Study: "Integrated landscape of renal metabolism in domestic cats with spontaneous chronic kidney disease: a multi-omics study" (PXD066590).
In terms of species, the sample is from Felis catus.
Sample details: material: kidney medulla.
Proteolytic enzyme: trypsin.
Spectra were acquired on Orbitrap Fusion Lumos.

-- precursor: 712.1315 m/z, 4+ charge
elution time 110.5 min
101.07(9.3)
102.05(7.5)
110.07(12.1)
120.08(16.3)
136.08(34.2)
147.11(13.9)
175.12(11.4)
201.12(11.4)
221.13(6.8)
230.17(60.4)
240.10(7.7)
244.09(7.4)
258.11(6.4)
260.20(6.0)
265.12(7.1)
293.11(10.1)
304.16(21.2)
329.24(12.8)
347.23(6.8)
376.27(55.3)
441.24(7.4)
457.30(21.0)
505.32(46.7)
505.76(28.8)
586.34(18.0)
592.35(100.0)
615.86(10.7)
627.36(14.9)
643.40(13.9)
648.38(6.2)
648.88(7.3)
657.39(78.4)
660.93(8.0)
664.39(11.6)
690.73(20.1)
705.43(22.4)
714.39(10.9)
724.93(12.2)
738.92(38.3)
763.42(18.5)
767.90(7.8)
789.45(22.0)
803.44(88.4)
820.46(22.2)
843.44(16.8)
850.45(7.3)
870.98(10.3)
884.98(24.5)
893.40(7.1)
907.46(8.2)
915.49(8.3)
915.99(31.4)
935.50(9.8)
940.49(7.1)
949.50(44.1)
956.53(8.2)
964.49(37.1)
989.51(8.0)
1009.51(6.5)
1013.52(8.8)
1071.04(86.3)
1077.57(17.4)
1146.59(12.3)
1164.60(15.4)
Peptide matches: {"(tmt)-VQEQELK(tmt)YEYEQDLSEK(tmt)": "99%"}
Modified residues: a TMT 6/10/11-plex tag on the N-terminus, a TMT 6/10/11-plex tag on K7 and a TMT 6/10/11-plex tag on K17
Chemical formula: C118[13C]12H204N25[15N]3O42
Precursor mass error: -1.1 ppm
Bond coverage: 16 of 16
Protein: MICOS complex subunit MIC60 (IMMT, A0ABI7VZU1)
Residues: 499-515
Species: Felis catus
Precursor neutral mass: 2844.497 Da
Order not fixed by the main ion series: none
Labelled peaks: 101.07 (imm(Q)) | 102.05 (imm(E)) | 136.08 (imm(Y)) | 201.12 (int LS) | 230.17 (tag ion) | 240.10 (int QE-H2O) | 244.09 (int QD) | 258.11 (int QE) | 265.12 (int YE-CO) | 293.11 (int YE) | 329.24 (b1) | 376.27 (y1) | 457.30 (b2) | 505.32 (y2) | 586.34 (b3) | 592.35 (y3) | 648.38 (b7-H2O 2+) | 648.88 (b7-NH3 2+) | 657.39 (b7 2+) | 705.43 (y4) | 714.39 (b4) | 738.92 (b8 2+) | 803.44 (b9 2+) | 820.46 (y5) | 843.44 (b5) | 884.98 (b10 2+) | 940.49 (b11-H2O 2+) | 949.50 (b11 2+) | 956.53 (b6) | 1013.52 (b12 2+) | 1071.04 (b13 2+)